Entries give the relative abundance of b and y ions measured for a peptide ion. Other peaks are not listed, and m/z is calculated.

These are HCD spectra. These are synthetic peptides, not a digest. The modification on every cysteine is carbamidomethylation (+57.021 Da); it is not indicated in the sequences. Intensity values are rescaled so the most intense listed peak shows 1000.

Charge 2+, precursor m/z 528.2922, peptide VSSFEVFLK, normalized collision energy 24
```
147.113:57 y1
187.108:422 b2
260.197:35 y2
274.140:17 b3
391.726:22 y6(2+)
407.265:68 y3
421.208:4 b4
435.242:72 y7(2+)
478.758:35 y8(2+)
506.334:75 y4
550.251:21 b5
635.376:205 y5
649.319:6 b6
782.445:208 y6
869.477:1000 y7
909.472:6 b8
956.509:714 y8
```

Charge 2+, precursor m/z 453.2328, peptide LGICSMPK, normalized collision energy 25
```
147.113:53 y1
171.113:174 b2
244.166:229 y2
284.197:44 b3
311.638:12 y5(2+)
368.180:294 y6(2+)
375.206:48 y3
444.228:70 b4
462.238:149 y4
622.269:613 y5
662.300:13 b6
735.353:315 y6
792.374:1000 y7
```

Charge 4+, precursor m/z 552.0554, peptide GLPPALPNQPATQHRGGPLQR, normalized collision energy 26
```
171.113:29 b2
268.166:18 b3
439.909:221 y12(3+)
460.762:6 y8(2+)
520.610:5 y14(3+)
524.792:18 y9(2+)
549.340:6 b6
552.961:75 y15(3+)
575.315:109 y10(2+)
590.655:17 y16(3+)
610.834:88 y11(2+)
646.685:155 y18(3+)
659.360:1000 y12(2+)
679.036:424 y19(3+)
723.390:38 y13(2+)
780.411:18 y14(2+)
828.938:95 y15(2+)
885.480:7 y16(2+)
920.998:15 y17(2+)
```

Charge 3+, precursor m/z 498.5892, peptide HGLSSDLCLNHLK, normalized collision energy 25
```
147.113:152 y1
195.088:70 b2
260.197:125 y2
312.695:79 y5(2+)
355.677:132 b7(2+)
392.710:302 y6(2+)
395.204:26 b4
397.256:77 y3
449.252:408 y7(2+)
482.236:34 b5
511.299:251 y4
593.798:67 y10(2+)
597.263:1000 b6
617.785:235 b11(2+)
624.383:486 y5
650.340:39 y11(2+)
674.327:126 b12(2+)
678.851:139 y12(2+)
710.347:454 b7
784.413:527 y6
870.377:102 b8
897.497:83 y7
1097.504:31 b10
```

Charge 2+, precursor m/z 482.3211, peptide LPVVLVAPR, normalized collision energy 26
```
175.119:88 y1
211.144:339 b2
272.172:67 y2
310.213:238 b3
343.209:136 y3
409.281:213 b4
425.779:1000 y8(2+)
442.277:305 y4
522.365:72 b5
555.361:515 y5
654.430:571 y6
753.498:466 y7
850.551:75 y8
```

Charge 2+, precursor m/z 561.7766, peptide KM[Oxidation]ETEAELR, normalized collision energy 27
```
175.119:208 y1
276.138:150 b2
288.203:815 y2
488.283:182 y4
497.729:171 y8(2+)
617.325:188 y5
718.373:383 y6
835.350:319 b7
847.416:921 y7
994.451:1000 y8
```

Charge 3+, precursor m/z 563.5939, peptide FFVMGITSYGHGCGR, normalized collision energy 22
```
295.144:345 b2
394.213:147 b3
403.672:4 y7(2+)
447.188:21 y8(2+)
449.193:15 y4
497.712:91 y9(2+)
525.253:16 b4
554.254:74 y10(2+)
582.274:4 b5
582.764:445 y11(2+)
586.251:15 y5
643.273:24 y6
648.285:658 y12(2+)
695.359:15 b6
697.819:1000 y13(2+)
771.353:130 y14(2+)
796.406:4 b7
806.336:13 y7
893.368:20 y8
994.416:32 y9
1164.521:13 y11
```

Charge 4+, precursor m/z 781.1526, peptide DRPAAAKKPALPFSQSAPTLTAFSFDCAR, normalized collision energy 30
```
175.119:184 y1
246.156:51 y2
256.135:35 b5(2+)
272.135:100 b2
406.187:265 y3
419.748:72 b8(2+)
455.266:33 b13(3+)
484.277:64 b14(3+)
511.262:45 b5
521.214:145 y4
526.963:47 b15(3+)
555.974:56 b16(3+)
560.335:262 b11(2+)
579.653:68 b17(3+)
582.299:52 b6
645.686:91 b19(3+)
668.282:421 y5
682.396:98 b13(2+)
683.381:91 b20(3+)
693.330:264 y12(2+)
710.394:147 b7
717.064:150 b21(3+)
725.912:77 b14(2+)
755.314:748 y6
789.941:124 b15(2+)
833.457:113 b16(2+)
838.489:152 b8
868.976:1000 b17(2+)
902.383:925 y7
918.474:75 y26(3+)
968.026:153 b19(2+)
973.420:397 y8
1024.568:142 b20(2+)
1058.512:108 y19(2+)
1074.467:485 y9
1110.610:96 b22(2+)
1119.663:102 b11
1187.551:80 y10
1288.599:69 y11
1385.652:196 y12
```